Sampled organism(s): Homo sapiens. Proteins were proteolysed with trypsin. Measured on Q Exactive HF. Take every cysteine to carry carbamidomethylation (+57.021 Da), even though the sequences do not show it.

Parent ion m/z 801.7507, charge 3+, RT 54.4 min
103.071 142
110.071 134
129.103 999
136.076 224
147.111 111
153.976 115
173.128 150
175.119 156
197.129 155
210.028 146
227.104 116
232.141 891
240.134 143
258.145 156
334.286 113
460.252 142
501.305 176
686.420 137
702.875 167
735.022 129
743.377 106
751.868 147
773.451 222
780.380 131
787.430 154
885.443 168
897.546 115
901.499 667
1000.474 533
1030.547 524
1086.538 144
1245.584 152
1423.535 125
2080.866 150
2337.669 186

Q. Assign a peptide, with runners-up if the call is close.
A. ERVCNLIDSGTKEGASILLDGR 0.99

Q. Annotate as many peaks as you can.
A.
  175.119 y1
  232.141 y2
  240.134 internal KE-H2O
  258.145 internal KE
  460.252 y4
  686.420 y6
  751.868 b13++
  773.451 y7
  780.380 b14++
  885.443 b7
  901.499 y9
  1000.474 b8
  1030.547 y10
  1086.538 b20++
  1245.584 b11

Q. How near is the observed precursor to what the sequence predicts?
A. Since the calculated m/z is 801.7481, the error works out to +3.3 ppm.

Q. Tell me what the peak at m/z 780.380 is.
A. m/z 780.380 is b14++: the first 14 residues (ERVCNLIDSGTKEG), charge 2+.